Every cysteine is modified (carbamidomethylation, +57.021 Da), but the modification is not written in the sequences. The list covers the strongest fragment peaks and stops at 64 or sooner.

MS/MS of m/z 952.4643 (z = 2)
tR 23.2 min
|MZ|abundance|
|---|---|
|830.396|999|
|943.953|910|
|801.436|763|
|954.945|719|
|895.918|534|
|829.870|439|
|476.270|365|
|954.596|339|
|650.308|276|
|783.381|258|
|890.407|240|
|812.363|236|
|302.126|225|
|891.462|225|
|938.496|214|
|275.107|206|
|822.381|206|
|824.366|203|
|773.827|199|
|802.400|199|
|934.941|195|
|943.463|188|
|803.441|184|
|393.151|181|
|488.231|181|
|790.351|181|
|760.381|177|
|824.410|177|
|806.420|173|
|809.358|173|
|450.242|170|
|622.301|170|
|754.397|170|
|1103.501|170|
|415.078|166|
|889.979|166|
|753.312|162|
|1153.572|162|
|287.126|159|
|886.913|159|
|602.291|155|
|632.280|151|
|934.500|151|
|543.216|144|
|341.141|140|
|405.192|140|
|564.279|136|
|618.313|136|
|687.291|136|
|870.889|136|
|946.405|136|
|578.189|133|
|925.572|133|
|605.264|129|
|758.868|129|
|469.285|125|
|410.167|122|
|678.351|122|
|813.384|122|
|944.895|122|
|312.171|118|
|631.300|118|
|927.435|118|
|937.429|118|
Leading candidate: IMGSNFTTNHPVETEVK [near certain]
Share of listed intensity explained: 39%; Cleavages seen: 8 of 16; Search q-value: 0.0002; Neutral mass: 1902.914 Da
Peak identities:
476.27,y4
622.30,a6
632.28,b6-H2O
650.31,b6
801.44,y7
829.87,b15 2+
830.40,y15 2+
870.89,b16-NH3 2+
886.91,y16-H2O 2+
895.92,y16 2+
938.50,y8
943.46,p-H2O 2+
943.95,p-NH3 2+
1103.50,b10
1153.57,y10

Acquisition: The sample material stems from Flavobacterium sp. F52. The sample: strain: DSM2064 (UW101); material: whole cells; medium: minimal A medium with xyloglucan. The peptides come from proteins digested with trypsin. MS used: Orbitrap Fusion.